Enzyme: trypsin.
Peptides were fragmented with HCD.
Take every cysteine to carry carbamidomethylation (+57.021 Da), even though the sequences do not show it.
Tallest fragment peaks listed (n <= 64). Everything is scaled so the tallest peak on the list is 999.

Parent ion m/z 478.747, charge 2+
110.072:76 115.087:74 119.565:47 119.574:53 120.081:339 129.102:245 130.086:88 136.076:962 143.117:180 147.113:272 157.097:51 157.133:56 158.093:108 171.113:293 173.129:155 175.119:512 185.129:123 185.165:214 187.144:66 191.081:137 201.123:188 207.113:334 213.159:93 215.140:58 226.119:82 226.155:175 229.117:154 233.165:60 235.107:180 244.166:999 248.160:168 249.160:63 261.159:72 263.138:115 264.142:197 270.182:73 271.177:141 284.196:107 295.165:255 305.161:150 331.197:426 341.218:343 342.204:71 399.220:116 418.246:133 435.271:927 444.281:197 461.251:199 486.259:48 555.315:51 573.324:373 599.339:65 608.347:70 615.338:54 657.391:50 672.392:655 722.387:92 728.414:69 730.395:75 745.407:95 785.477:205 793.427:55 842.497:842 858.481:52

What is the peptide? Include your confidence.
- YASFFPPK, probability 98%

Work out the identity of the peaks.
244.166 -> y2 | 136.076 -> imm(Y) | 341.218 -> y3 | 120.081 -> imm(F) | 207.113 -> a2 | 147.113 -> y1 | 129.102 -> y1-H2O | 235.107 -> b2 | 226.155 -> y2-H2O | 722.387 -> y6 | 130.086 -> y1-NH3 | 793.427 -> y7

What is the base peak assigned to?
The peak at m/z 244.166 comes from y2, that is, the last 2 residues (PK), charge 1+.

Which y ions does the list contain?
y1, y2, y3, y6 and y7.

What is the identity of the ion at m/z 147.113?
The ion y1 gives the peak at m/z 147.113; it corresponds to the last residue (K), charge 1+.

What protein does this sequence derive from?
Ubiquitin-activating enzyme E1 1 (UBA1, A0A1D8PKJ3, Candida albicans), residues 962 to 969.